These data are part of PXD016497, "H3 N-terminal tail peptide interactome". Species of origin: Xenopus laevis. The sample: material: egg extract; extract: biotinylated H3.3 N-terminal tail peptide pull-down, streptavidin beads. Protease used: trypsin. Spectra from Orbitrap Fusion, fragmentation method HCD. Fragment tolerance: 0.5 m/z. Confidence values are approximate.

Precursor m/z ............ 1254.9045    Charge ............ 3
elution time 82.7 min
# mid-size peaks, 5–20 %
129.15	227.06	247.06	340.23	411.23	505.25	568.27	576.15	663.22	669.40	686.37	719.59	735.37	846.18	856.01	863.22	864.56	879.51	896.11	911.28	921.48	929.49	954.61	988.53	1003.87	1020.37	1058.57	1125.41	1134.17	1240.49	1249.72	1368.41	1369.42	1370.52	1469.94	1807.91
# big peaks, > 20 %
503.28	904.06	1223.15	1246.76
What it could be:
#1 QSVDGKAPLASGEEEDDEVPELVENFDEASKNESV 0.90
Mods: none; Chemical formula: C157H244N40O67; Mass error: +0.0 ppm; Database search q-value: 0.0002; Measured neutral mass: 3761.692 Da; Order not shown by the fragments: Q1-A7, P8-E13, E15-D17, P20-V23, E24-N25, F26-D27, E28-A29, K31-V35
Assignments: y16^2 904.06 | b14 1369.42 | b18^2 929.49 | b7 686.37 | b14 isotope 1370.52 | y12 1368.41 | y10 1125.41 | b17^2 864.56 | b13 1240.49 | y8 863.22 | y8-17 846.18 | y5 576.15 | y6 663.22